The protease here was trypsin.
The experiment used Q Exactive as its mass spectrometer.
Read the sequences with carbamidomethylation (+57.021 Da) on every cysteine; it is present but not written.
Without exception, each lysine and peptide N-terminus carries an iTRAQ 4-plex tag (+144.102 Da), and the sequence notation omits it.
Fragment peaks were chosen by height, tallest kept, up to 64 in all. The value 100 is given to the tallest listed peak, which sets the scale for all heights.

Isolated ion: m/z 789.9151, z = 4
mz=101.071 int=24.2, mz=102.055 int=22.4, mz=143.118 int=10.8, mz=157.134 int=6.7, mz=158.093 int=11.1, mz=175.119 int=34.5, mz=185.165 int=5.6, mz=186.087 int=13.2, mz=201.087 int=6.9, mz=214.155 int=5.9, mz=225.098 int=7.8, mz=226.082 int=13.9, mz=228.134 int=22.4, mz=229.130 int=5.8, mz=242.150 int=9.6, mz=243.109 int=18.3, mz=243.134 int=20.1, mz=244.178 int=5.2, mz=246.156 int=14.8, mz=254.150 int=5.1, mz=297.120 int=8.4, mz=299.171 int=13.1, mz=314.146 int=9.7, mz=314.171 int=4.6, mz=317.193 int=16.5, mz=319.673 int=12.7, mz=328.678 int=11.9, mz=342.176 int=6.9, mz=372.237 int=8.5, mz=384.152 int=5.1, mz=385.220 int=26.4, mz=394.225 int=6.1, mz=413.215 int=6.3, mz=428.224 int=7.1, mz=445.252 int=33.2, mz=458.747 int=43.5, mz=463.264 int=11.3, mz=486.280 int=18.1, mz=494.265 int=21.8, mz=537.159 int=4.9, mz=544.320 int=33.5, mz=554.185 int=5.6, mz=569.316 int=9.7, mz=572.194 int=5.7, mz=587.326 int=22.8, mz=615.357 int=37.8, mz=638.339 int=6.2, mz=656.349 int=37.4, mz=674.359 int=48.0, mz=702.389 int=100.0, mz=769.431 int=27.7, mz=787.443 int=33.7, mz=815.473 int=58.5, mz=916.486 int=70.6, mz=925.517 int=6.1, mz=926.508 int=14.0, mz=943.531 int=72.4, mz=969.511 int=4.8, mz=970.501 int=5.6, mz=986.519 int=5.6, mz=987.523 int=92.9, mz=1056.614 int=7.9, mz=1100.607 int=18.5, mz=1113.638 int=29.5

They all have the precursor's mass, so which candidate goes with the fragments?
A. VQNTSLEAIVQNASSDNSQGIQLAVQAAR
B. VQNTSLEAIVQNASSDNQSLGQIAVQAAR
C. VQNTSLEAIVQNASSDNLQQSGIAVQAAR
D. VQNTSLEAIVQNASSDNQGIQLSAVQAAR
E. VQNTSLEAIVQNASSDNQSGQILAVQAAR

The answer is D, VQNTSLEAIVQNASSDNQGIQLSAVQAAR. Matched b and y ions: 15 for A, 16 for B, 15 for C, 20 for D and 16 for E.

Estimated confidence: 0.99
Ions assigned:
- immonium Q, 101.071
- immonium E, 102.055
- y1-NH3, 158.093
- y1, 175.119
- NA internal, 186.087
- EA internal, 201.087
- IQ-CO internal, 214.155
- VQ internal, 228.134
- y2-NH3, 229.130
- IQ internal, 242.150
- QN internal, 243.109
- LE internal, 243.134
- b1, 244.178
- y2, 246.156
- QGI internal, 299.171
- QNA internal, 314.146
- LEA internal, 314.171
- y3, 317.193
- VQN internal, 342.176
- b2, 372.237
- VQNA internal, 413.215
- y4-NH3, 428.224
- y4, 445.252
- y9-H2O++, 463.264
- b3, 486.280
- y5, 544.320
- b4-H2O, 569.316
- b4, 587.326
- y6, 615.357
- b5-H2O, 656.349
- b5, 674.359
- y7, 702.389
- b6-H2O, 769.431
- b6, 787.443
- y8, 815.473
- b7, 916.486
- y9-H2O, 925.517
- y9-NH3, 926.508
- y9, 943.531
- b8-H2O, 969.511
- b8-NH3, 970.501
- b8, 987.523
- y10, 1056.614
- b9, 1100.607
- y11, 1113.638